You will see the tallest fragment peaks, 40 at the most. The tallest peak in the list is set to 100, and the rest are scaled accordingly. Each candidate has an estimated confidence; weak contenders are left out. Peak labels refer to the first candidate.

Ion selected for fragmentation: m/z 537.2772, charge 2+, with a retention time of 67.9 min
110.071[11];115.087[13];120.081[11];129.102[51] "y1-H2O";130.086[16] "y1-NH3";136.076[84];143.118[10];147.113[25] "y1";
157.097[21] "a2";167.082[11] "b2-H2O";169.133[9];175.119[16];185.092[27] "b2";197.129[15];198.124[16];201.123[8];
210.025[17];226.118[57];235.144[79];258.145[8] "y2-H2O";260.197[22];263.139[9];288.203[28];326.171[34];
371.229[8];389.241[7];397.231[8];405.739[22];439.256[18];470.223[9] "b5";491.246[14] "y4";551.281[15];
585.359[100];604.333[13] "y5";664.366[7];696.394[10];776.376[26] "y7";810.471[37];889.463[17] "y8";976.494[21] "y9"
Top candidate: PSIGDISQEK, probability 0.99
PTMs: none; Molecular formula: C45H76N12O18; Calculated mass: 1072.5401 Da; Error: -0.2 ppm; Intensity explained: 28%; Cleavages seen: 6 of 9; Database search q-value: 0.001; Protein match: Thymosin beta (DPMN_113171, A0A9D4KH13); Protein positions: 33-42; Termini: one end was not made by the enzyme; Stretches of unproven order: G4-D5, S7-E9

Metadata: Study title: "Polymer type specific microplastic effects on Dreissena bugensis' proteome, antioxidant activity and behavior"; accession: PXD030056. The sample derives from Dreissena rostriformis bugensis. Recorded for this sample: material: digestive gland. The sample was digested using trypsin. Instrument = Q Exactive HF-X.